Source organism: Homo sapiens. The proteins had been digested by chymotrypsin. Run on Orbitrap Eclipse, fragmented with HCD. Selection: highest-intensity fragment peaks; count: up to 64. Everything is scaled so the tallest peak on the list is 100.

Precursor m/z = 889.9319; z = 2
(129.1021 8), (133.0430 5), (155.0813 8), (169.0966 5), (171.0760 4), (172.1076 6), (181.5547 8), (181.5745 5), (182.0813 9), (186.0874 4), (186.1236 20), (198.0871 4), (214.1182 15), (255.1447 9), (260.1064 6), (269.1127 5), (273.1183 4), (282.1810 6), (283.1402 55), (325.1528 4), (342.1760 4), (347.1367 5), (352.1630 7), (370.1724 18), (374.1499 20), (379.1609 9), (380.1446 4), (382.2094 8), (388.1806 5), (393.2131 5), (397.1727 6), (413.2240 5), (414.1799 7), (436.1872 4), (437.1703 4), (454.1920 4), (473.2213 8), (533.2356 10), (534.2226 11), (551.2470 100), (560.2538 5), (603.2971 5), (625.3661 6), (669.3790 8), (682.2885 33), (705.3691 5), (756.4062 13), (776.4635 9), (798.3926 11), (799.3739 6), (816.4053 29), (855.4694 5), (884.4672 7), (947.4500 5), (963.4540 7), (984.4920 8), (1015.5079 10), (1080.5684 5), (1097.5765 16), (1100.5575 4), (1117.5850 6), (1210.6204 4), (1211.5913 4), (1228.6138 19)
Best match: NVC[Carbamidomethyl]VSKQPAIMPGQSY (confidence 0.99)
Modifications: carbamidomethylation on C3; Elemental formula: C76H123N21O24S2; Theoretical neutral mass: 1777.8491 Da; Intensity explained: 75%; Bond coverage: 12 of 15; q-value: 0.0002; Taxon: Homo sapiens; Precursor neutral mass: 1777.849 Da; Order not shown by the fragments: N1-V2, K6-Q7, P8-A9
Explained peaks: y1 (182.0813), y2 (269.1127), y3 (397.1727), y4 (454.1920), y5 (551.2470), y6 (682.2885), y9 (963.4540), b2 (214.1182), b3 (374.1499), b4 (473.2213), b5 (560.2538), b7 (816.4053), b9 (984.4920), b10 (1097.5765), b11 (1228.6138), y3-H2O (379.1609), y3-NH3 (380.1446), y4-H2O (436.1872), y4-NH3 (437.1703), y5-H2O (533.2356), y5-NH3 (534.2226), b7-H2O (798.3926), b7-NH3 (799.3739), b11-H2O (1210.6204), b11-NH3 (1211.5913), a2 (186.1236), internal PG (155.0813), internal PA (169.0966), internal GQ (186.0874), internal VC[Carbamidomethyl] (260.1064), internal GQS (273.1183), internal PAI (282.1810), internal PGQ (283.1402), internal C[Carbamidomethyl]VS (347.1367), internal PGQS (370.1724), internal PAIM (413.2240), internal MPGQ (414.1799), immonium C(cam) (133.0430)